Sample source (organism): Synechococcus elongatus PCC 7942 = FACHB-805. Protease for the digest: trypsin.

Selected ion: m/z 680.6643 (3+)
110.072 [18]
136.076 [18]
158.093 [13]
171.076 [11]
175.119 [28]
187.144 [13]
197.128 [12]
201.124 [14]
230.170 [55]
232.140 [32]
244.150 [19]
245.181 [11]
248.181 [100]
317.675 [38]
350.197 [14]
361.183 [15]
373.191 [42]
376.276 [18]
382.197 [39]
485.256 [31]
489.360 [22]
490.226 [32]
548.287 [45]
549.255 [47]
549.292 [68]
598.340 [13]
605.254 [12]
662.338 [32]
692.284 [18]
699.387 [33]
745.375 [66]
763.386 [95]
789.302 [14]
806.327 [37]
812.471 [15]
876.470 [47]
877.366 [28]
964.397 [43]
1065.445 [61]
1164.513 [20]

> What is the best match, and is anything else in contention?
(+229.16)-GM(+15.99)DITIVTSANSDEEGR (99%)

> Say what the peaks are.
m/z 158.093: y1-NH3
m/z 175.119: y1
m/z 201.124: internal VT
m/z 230.170: whole tag
m/z 232.140: y2
m/z 361.183: y3
m/z 485.256: b3-CH4SO
m/z 490.226: y4
m/z 549.255: b3
m/z 598.340: b4-CH4SO
m/z 605.254: y5
m/z 662.338: b4
m/z 692.284: y6
m/z 699.387: b5-CH4SO
m/z 745.375: b5-H2O
m/z 763.386: b5
m/z 789.302: y7-NH3
m/z 806.327: y7
m/z 812.471: b6-CH4SO
m/z 876.470: b6
m/z 877.366: y8
m/z 964.397: y9
m/z 1065.445: y10
m/z 1164.513: y11